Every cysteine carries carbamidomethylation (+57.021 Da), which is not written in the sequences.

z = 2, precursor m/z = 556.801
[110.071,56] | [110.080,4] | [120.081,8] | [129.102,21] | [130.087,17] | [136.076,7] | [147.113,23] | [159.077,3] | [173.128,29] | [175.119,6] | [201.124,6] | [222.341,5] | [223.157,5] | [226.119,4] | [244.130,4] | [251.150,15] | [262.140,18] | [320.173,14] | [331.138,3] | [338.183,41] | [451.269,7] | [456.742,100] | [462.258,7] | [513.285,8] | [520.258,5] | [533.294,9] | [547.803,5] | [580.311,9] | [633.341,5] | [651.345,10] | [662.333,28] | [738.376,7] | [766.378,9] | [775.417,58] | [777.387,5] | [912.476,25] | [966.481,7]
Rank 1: SLHLEASLDK
How sure: confident
Runners-up: none in contention
Mods: none; Chemical formula: C48H81N13O17; Theoretical neutral mass: 1111.5873 Da; Share of listed intensity explained: 91%; Cleavages seen: 9 of 9; Species: Homo sapiens; Observed mass: 1111.587 Da; Order not shown by the fragments: none
Peak assignments:
y(8) 2+: 456.742
y(7): 775.417
immonium H: 110.071
b(3): 338.183
a(2): 173.128
y(6): 662.333
y(8): 912.476
y(1): 147.113
y(1)-H2O: 129.102
y(2): 262.140
y(1)-NH3: 130.087
internal-LH: 251.150
b(3)-H2O: 320.173
b(6): 651.345
b(5): 580.311
y(5): 533.294
y(9) 2+: 513.285
y(4): 462.258
b(4): 451.269
b(9): 966.481
b(7): 738.376
b(2): 201.124
parent-H2O 2+: 547.803
internal-LH-CO: 223.157
b(6)-H2O: 633.341
y(2)-H2O: 244.130
internal-AS: 159.077

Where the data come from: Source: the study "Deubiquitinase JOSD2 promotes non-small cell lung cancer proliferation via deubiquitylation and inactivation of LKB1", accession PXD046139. The sample originates from Homo sapiens. Conditions of this sample: material: cell lysate affinity pull-down. The protein sample was treated with trypsin for digestion. Run on Q Exactive Plus, fragmented with HCD.